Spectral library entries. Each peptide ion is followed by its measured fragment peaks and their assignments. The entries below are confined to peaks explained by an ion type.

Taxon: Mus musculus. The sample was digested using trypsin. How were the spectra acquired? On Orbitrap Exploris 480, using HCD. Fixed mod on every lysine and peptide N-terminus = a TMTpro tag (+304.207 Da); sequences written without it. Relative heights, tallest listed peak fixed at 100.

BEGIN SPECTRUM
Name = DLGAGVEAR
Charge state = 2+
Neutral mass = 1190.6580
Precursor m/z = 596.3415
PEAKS
946.524 ... 15% = b7+
817.480 ... 12% = b6+
789.486 ... 7% = a6+
772.438 ... 100% = y8+
718.412 ... 33% = b5+
661.390 ... 10% = b4+
659.352 ... 7% = y7+
602.330 ... 5% = y6+
590.352 ... 11% = b3+
587.337 ... 8% = precursor-H2O++
531.293 ... 5% = y5+
420.245 ... 17% = b1+
305.217 ... 10% = tag ion
246.158 ... 63% = y2+
229.132 ... 12% = y2-NH3+
175.120 ... 68% = y1+
158.094 ... 15% = y1-NH3+
END SPECTRUM
Estimated probability: 99%

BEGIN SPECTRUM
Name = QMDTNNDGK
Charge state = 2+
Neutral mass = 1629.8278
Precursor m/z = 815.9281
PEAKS
952.509 ... 49% = y6+
679.346 ... 71% = b3+
623.373 ... 25% = y3+
564.319 ... 27% = b2+
508.345 ... 100% = y2+
451.323 ... 29% = y1+
433.276 ... 77% = b1+
305.216 ... 49% = tag ion
END SPECTRUM
Estimated probability: 99%